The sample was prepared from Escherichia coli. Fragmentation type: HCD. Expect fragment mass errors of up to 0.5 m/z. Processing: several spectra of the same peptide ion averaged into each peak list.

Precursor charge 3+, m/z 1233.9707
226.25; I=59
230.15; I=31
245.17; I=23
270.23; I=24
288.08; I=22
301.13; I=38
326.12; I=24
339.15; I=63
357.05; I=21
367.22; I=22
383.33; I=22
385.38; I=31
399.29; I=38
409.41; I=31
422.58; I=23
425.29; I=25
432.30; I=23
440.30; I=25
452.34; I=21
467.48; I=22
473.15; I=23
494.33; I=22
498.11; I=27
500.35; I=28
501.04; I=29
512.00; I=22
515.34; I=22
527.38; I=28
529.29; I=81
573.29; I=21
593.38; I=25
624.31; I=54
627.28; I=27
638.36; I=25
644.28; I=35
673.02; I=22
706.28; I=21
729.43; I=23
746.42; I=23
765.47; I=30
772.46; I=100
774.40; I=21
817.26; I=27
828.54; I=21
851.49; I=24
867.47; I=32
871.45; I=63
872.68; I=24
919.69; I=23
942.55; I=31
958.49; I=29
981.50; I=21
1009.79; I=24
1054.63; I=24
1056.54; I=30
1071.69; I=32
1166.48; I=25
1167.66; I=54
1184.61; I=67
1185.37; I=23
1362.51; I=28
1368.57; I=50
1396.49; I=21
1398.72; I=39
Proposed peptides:
- QYGPAASAVILPQLTSQNVTFDN(+0.98)VQNAVGADLQIR | 80%
- QYGPAASAVILPQLTSQN(+0.98)VTFDNVQNAVGADLQIR | 10%
The site of the modification is ambiguous.
Peak identities, taking the likeliest candidate:
270.23 → y2-H2O+
288.08 → y2+
529.29 → y4+
627.28 → y5-NH3+
644.28 → y5+
746.42 → b8+
772.46 → y7+
871.45 → y8+
942.55 → y9+
958.49 → b10+
1054.63 → b11-NH3+
1056.54 → y10+
1071.69 → b11+
1184.61 → y11+
1398.72 → y13+